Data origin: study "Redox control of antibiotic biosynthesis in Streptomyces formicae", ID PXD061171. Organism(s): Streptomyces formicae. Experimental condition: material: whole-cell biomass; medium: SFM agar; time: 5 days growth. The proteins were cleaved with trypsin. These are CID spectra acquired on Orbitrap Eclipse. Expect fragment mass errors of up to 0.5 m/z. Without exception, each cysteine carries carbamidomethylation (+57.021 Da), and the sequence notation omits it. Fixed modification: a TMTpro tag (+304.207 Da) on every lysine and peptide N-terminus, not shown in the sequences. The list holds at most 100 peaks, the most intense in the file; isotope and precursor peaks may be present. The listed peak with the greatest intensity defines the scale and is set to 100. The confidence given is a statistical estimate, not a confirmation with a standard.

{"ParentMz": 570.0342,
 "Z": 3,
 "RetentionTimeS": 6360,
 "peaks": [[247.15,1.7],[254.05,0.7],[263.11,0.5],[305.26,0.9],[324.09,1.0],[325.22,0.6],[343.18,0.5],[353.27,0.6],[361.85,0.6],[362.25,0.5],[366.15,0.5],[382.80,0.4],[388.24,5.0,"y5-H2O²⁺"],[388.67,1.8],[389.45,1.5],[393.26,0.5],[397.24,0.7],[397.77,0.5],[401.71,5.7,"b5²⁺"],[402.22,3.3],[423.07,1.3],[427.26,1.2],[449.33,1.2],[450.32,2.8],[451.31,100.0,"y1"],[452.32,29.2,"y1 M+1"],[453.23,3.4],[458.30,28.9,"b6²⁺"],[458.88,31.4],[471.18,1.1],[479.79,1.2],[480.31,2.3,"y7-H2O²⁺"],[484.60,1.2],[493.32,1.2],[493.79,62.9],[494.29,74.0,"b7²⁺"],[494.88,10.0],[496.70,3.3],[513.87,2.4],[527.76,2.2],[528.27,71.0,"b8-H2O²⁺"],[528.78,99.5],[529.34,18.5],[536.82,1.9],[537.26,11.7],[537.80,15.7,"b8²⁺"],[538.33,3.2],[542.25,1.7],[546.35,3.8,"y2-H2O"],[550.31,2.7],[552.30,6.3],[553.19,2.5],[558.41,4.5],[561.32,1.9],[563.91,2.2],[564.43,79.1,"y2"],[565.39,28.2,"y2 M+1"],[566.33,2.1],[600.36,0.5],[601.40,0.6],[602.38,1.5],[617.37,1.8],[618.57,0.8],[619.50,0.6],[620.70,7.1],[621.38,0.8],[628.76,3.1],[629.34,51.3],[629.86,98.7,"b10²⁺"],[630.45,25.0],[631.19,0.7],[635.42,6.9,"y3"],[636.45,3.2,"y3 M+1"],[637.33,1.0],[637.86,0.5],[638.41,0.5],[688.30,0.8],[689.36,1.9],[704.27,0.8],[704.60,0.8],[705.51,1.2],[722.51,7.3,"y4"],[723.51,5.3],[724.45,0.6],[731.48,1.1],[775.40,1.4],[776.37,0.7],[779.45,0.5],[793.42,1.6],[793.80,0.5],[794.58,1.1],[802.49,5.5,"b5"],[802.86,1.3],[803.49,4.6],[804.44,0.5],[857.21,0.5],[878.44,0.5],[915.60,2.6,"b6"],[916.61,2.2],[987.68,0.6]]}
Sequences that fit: {"LLAEALASALK": 0.99}
Modified residues: only the fixed ones
Error: +0.9 ppm
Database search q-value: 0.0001
Order not shown by the fragments: L1-A5